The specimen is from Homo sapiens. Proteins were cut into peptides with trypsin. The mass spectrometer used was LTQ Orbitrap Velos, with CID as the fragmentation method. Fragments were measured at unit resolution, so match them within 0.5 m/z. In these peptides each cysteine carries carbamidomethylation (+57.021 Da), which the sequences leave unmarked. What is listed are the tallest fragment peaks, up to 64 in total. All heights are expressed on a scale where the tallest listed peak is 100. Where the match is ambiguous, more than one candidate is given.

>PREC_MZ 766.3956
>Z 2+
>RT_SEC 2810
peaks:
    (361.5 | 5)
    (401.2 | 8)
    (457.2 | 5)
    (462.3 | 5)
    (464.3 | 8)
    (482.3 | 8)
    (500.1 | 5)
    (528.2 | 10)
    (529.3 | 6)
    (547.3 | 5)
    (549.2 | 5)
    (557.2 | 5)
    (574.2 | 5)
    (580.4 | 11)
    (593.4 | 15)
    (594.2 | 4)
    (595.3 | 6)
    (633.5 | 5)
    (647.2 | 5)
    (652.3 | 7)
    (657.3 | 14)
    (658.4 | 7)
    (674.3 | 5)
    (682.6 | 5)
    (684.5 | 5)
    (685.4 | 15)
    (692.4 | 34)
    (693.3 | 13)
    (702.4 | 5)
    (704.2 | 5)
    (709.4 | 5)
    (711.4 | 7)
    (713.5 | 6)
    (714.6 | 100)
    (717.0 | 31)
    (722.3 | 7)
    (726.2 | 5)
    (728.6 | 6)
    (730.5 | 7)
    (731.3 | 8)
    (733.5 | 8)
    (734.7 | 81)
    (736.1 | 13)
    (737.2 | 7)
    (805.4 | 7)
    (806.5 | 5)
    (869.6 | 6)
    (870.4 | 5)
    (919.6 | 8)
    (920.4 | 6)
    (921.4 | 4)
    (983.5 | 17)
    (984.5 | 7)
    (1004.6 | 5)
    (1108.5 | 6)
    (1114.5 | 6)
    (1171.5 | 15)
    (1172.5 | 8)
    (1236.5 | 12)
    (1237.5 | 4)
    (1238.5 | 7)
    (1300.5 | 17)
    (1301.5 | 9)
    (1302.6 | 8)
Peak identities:
y3 +M[Oxidation]ER[Label:13C(6)]	457.2
y4 +A	528.2
y5 +E	657.3
y8 +NIV	983.5
y9 +M	1114.5
y10 +G	1171.5
y11 +E	1300.5
y12++ +K[Label:2H(4)]	717.0
b5	549.2
b9	1004.6
b4-NH3	401.2
y5 isotope	658.4
y8 isotope	984.5
y10 isotope	1172.5
y11 isotope	1301.5
Candidate sequences:
  VK[Label:2H(4)]EGMNIVEAM[Oxidation]ER[Label:13C(6)] | 99%
Modifications: a SILAC label on K2, oxidation on M11 and a heavy SILAC label on R13
Chemical formula: C56[13C]6H104[2H]4N18O22S2
Calculated mass: 1530.7779 Da
Cleavages seen: 8 of 12
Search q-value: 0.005
Precursor neutral mass: 1530.777 Da
Stretches of unproven order: N6-V8, M11-R13